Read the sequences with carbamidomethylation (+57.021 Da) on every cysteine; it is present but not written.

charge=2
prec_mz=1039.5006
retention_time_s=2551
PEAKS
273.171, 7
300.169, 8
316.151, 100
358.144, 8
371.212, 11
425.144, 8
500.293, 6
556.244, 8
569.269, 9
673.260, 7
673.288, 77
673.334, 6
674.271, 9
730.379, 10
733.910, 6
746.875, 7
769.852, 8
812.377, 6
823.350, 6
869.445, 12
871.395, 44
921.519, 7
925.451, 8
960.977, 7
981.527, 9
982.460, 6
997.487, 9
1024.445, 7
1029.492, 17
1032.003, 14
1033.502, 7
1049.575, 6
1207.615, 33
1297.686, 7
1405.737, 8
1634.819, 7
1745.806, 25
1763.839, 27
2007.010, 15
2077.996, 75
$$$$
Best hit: WLAVLISHDGDPTPMEPAE
Match probability: 0.90
Other candidates: -
Molecular formula: C93H140N22O30S; Error: +1.9 ppm; Cleavages seen: 5 of 18; From protein: Membrane permease (CCNA_02971, A0A0H3CB40); Position in protein: 324-342; Observed mass: 2076.987 Da; Residues the ladder does not order: W1-L2, V4-D11, P12-T13, P14-E16, P17-E19
Fragment matches: b2 at 300.17, y3 at 316.15, PME internal at 358.14, b3 at 371.21, HDGD internal at 425.14, PTPME internal at 556.24, y6 at 673.29, y8 at 871.40, b11 at 1207.62, b13 at 1405.74, parent at 2078.00

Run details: The sample material stems from Caulobacter vibrioides NA1000. Experimental condition: strain: NA1000; material: whole cells. The enzyme used for digestion was trypsin. Acquisition instrument: timsTOF Pro.